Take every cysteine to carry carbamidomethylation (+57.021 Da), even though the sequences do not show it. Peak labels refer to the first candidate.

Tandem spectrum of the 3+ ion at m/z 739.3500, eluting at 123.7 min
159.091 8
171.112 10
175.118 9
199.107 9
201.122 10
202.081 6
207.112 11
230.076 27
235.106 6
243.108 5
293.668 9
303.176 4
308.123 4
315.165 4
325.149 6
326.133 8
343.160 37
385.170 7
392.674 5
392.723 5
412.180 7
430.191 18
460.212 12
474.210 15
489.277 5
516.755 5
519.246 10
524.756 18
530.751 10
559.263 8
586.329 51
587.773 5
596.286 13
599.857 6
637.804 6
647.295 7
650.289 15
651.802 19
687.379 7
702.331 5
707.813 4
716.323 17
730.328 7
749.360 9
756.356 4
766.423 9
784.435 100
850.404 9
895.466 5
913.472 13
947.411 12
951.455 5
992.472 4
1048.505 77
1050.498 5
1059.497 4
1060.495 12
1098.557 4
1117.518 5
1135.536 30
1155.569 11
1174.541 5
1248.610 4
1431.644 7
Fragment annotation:
175.118 y_1 +R
489.277 y_4 +SNI
586.329 y_5 +P
293.668 y_5^2
687.379 y_6 +T
784.435 y_7 +P
913.472 y_8 +E
1098.557 y_10 +GQ
1155.569 y_11 +G
235.106 b_2 +SF
647.295 b_5 +FHQ
392.674 b_6^2 +H
947.411 b_7 +Y
474.210 b_7^2
1060.495 b_8 +L
530.751 b_8^2
1117.518 b_9 +G
559.263 b_9^2
1174.541 b_10 +G
587.773 b_10^2
651.802 b_11^2 +Q
1431.644 b_12 +E
716.323 b_12^2
766.423 y_7-18
895.466 y_8-18
707.813 b_12-17^2
207.112 a_2
171.112 int LG
199.107 int PT
202.081 int SN
243.108 int GGQ
315.165 int SNI
412.180 int GQEP
Best match: SFFHQHYLGGQEPTPSNIR with an M+1 precursor - good
PTMs: none
Elemental formula: C100H143N29O29
Calculated monoisotopic mass: 2214.0606 Da
Neutral mass: 2215.028 Da (M+1 peak)
Likely also present: NDLSPTTVMSEGAR (2+), giving b_2 230.076, y_3 303.176, b_3 343.160, b_4 430.191, y_6 650.289, y_7 749.360, y_8 850.404, y_9 951.455, y_10 1048.505, y_11 1135.536

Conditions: The sample comes from Homo sapiens. Sample conditions: material: glioblastoma cell line cells. Fragmented using HCD.